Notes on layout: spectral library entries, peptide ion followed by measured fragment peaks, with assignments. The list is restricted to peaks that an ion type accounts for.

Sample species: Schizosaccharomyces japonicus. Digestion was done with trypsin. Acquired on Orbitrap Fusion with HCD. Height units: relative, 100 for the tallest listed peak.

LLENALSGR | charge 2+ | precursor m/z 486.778
peak 199.180 I=44 = a(2)
peak 227.175 I=22 = b(2)
peak 319.172 I=15 = y(3)
peak 432.255 I=15 = y(4)
peak 503.295 I=12 = y(5)
peak 617.337 I=49 = y(6)
peak 728.370 I=12 = y(7)-H2O
peak 746.384 I=100 = y(7)
peak 859.463 I=24 = y(8)
Assignment confidence: almost certain, 99%

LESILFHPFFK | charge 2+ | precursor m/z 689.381
peak 215.138 I=56 = a(2)
peak 243.134 I=34 = b(2)
peak 312.154 I=37 = b(3)-H2O
peak 330.165 I=32 = b(3)
peak 441.254 I=18 = y(3)
peak 443.251 I=15 = b(4)
peak 538.304 I=100 = y(4)
peak 675.364 I=28 = y(5)
peak 822.431 I=47 = y(6)
peak 840.466 I=25 = b(7)
peak 935.511 I=73 = y(7)
peak 1135.627 I=70 = y(9)
Assignment confidence: almost certain, 99%